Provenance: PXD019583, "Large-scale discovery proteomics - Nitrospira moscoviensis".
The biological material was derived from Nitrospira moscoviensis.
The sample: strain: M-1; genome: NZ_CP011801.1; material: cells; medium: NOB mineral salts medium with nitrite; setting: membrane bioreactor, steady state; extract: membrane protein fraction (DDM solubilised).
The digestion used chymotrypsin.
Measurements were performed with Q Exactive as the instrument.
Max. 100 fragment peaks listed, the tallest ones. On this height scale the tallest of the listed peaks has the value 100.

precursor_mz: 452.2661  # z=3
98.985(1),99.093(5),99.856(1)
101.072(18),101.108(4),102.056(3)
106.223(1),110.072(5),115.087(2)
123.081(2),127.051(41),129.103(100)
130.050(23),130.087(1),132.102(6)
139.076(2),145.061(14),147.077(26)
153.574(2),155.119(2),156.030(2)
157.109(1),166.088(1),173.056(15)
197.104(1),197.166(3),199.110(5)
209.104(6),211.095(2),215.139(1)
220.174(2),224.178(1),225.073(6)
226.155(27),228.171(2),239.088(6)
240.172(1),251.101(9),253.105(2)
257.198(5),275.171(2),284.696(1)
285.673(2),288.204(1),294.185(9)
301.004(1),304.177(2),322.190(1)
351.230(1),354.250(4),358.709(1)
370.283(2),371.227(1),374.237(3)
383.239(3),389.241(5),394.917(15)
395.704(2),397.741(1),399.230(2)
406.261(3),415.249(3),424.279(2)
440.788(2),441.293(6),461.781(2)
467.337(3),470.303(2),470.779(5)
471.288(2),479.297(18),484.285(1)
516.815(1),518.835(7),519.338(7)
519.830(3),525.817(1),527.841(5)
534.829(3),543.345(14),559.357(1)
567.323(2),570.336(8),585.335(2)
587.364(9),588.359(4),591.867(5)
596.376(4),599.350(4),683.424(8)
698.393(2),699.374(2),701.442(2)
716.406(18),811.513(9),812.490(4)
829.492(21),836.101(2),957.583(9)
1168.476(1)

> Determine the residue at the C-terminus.
Glutamine, written Q.

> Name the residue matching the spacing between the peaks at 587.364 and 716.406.
The interval measures 129.042 and matches glutamate (E), residue mass 129.043.

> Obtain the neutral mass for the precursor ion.
That works out to 1353.776 Da: (m/z − 1.00728) × 3.

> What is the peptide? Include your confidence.
GDPKKIEGRVKQ (very high)

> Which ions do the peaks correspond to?
- 101.072: imm Q
- 101.108: imm K
- 102.056: imm E
- 130.050: y1-NH3
- 145.061: a2
- 147.077: y1
- 173.056: b2
- 275.171: y2
- 285.673: y5-NH3^2
- 294.185: y5^2
- 354.250: internal PKK
- 358.709: y6^2
- 370.283: internal KKI
- 371.227: internal KIE
- 374.237: y3
- 394.917: y10^3
- 415.249: y7^2
- 441.293: internal GRVK
- 467.337: internal PKKI
- 470.779: y8-NH3^2
- 479.297: y8^2
- 534.829: y9-NH3^2
- 543.345: y9^2
- 570.336: y5-NH3
- 587.364: y5
- 591.867: y10^2
- 596.376: internal PKKIE
- 698.393: y6-H2O
- 699.374: y6-NH3
- 716.406: y6
- 829.492: y7
- 957.583: y8